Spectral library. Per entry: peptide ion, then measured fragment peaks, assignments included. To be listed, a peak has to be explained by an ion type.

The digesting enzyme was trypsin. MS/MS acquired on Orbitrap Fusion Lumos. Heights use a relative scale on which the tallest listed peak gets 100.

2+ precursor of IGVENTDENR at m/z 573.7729
129.102	28	int(GV-CO)
157.096	8	int(GV)
171.113	15	b2
175.119	49	y1
201.123	10	int(VE-CO)
229.119	7	int(VE)
270.181	9	b3
289.161	9	y2
418.204	18	y3
533.227	14	y4
634.276	16	y5
748.319	70	y6
859.355	22	y7-H2O
860.342	10	y7-NH3
877.363	100	y7
976.430	14	y8
1033.451	95	y9
Probability correct: 0.99